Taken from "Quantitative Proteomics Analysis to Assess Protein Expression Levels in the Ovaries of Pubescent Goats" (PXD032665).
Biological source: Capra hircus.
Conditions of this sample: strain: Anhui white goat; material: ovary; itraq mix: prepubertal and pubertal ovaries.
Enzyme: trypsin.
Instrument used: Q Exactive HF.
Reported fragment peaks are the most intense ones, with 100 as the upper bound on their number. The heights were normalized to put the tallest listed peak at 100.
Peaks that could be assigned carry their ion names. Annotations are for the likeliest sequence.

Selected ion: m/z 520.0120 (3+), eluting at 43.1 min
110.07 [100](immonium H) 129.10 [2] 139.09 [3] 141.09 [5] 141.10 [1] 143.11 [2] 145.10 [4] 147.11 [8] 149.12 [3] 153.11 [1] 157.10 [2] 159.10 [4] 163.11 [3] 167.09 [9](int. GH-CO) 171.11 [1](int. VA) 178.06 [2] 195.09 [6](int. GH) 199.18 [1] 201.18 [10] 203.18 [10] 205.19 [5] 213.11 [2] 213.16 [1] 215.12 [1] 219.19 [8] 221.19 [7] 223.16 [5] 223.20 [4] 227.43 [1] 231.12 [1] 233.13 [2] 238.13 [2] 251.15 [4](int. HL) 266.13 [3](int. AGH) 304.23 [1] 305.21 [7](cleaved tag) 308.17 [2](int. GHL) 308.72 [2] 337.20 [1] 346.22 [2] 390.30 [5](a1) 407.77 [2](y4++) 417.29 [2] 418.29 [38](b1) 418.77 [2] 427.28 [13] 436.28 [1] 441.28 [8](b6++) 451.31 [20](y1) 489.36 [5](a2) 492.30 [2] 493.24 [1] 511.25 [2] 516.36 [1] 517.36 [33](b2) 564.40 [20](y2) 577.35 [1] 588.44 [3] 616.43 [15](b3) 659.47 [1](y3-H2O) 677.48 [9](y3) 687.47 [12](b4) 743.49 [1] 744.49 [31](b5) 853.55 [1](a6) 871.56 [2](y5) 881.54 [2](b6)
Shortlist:
- [iTRAQ8plex]-LVVAGHLLK[iTRAQ8plex] (0.99)
PTMs: an iTRAQ 8-plex tag on the N-terminus and an iTRAQ 8-plex tag on K9 | Matched intensity: 71% | Cleavages seen: 8 of 8 | Precursor neutral mass: 1557.014 Da | Residues the ladder does not order: none